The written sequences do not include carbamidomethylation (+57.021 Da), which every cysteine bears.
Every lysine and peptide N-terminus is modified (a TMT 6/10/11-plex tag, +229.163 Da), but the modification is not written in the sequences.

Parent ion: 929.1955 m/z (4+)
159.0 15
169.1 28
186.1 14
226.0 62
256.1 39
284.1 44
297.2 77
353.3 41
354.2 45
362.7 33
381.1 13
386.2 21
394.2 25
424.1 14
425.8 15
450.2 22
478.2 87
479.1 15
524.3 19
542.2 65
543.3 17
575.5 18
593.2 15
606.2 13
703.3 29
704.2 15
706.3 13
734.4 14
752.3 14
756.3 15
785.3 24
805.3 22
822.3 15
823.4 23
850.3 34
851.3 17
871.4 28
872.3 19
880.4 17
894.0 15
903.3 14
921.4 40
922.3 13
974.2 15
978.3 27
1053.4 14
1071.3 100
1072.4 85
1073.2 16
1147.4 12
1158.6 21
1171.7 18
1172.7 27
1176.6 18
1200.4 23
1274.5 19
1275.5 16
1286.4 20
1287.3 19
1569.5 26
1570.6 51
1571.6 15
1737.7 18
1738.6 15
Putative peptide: GVSS[Phospho]PIAGPAQPPPWPQPAPWSQPAFYDSSER
Certainty: 0.75
Could also be: GVS[Phospho]SPIAGPAQPPPWPQPAPWSQPAFYDSSER (confidence 0.20)
The doubt is over which residue is modified.
Protein match: Synaptopodin-2 (SYNPO2, Q9UMS6)
Residues: 635-666
Organism: Homo sapiens
Explained peaks for the leading candidate:
W immonium 159.0
y(5)^2+ 297.2
b(2) 386.2
y(4) 478.2
y(4) 13C 479.1
b(4)-98 542.2
b(4)-98 13C 543.3
y(5) 593.2
b(6)-98 752.3
y(6) 756.3
y(13)^2+ 785.3
a(6) 822.3
b(7)-98 823.4
b(6) 850.3
b(6) 13C 851.3
b(8)-98 880.4
y(7) or b(7)-18 903.3
b(7) 921.4
b(7) 13C 922.3
y(8) 974.2
b(8) 978.3
y(9)-18 1053.4
y(9) 1071.3
y(9) 13C 1072.4
b(11)-98 1176.6
b(11) 1274.5
b(11) 13C 1275.5
y(11) 1286.4
y(11) 13C 1287.3
y(13) 1569.5
y(15) 1737.7
y(15) 13C 1738.6

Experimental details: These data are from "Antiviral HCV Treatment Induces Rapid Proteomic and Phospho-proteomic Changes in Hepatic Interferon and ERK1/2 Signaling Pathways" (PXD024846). Organism of origin: Homo sapiens. The study asks how the liver proteome and phosphoproteome change when chronic hepatitis C is treated with direct-acting antivirals. Paired liver biopsies from 8 patients, taken before and immediately after treatment, were TMT-labelled and analysed for global proteins and phosphopeptides. The instrument used was Orbitrap Fusion. The fragment scans are low resolution (about ±0.5 m/z).